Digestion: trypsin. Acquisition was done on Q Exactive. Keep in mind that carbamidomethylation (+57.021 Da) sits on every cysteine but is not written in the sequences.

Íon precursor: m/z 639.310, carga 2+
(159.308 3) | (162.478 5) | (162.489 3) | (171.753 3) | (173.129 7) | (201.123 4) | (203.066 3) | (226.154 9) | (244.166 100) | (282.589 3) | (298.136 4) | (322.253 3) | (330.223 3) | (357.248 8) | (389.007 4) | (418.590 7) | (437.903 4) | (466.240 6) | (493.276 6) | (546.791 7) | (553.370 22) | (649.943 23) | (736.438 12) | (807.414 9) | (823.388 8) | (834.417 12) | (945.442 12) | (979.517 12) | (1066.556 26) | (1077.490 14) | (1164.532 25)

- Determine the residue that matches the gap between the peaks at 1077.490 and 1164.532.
  For a gap of 87.042, the match is serine (S), with residue mass 87.032.

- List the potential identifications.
  ISDQNS[+79.9663]PVLPK [firm]

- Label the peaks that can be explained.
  {"a2": 173.129, "b2": 201.123, "internal SD": 203.066, "y2-H2O": 226.154, "y2": 244.166, "b3-H2O": 298.136, "y3": 357.248, "y5": 553.370, "y7-H3PO4": 736.438, "b8-H3PO4": 823.388, "y7": 834.417, "y8-NH3": 945.442, "y9-H3PO4": 979.517, "y10-H3PO4": 1066.556, "y9": 1077.490, "y10": 1164.532}

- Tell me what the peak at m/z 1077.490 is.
  The peak at m/z 1077.490 belongs to y9, i.e. the last 9 residues (DQNSPVLPK), charge 1+.